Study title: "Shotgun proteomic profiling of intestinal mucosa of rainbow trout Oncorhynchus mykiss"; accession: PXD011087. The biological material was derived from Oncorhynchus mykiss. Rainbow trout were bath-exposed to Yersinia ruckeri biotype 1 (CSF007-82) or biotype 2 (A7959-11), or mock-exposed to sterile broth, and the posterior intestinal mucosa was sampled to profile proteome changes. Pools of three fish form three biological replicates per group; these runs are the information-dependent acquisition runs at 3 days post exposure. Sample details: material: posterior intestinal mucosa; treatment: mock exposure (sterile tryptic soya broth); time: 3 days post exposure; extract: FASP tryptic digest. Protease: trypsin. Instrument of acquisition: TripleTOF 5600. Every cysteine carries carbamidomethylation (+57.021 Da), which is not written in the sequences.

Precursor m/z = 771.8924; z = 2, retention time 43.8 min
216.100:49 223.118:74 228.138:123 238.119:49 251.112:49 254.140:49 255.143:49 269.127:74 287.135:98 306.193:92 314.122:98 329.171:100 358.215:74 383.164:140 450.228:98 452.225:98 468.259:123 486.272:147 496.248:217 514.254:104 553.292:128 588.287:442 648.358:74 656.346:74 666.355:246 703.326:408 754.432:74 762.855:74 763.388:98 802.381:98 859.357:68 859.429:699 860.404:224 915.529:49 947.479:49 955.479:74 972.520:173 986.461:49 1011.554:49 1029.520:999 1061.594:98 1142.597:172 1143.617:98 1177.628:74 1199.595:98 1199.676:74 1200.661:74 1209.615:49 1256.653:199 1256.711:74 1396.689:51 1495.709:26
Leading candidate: GAGTGGLGLGVDGPSEAK
Probability correct: 0.90
Lower-ranked matches: none found
Modifications: none
Formula: C64H107N19O25
Mass error: +1.1 ppm
Explained intensity: 52%
Bond coverage: 8 of 17
Observed mass: 1541.770 Da
Order taken from the database: G1-T4, G8-L9, G13-A17
Annotation: 216.10 = internal-GTG, 269.13 = b4-H2O+, 287.14 = b4+, 383.16 = b6-H2O+, 496.25 = b7-H2O+, 514.25 = b7+, 666.36 = b9-H2O+, 703.33 = y7+, 763.39 = prec-NH3++, 802.38 = y8+, 859.43 = y9+, 955.48 = b12+, 1029.52 = y11+, 1142.60 = y12+, 1256.65 = y14+, 1396.69 = b17+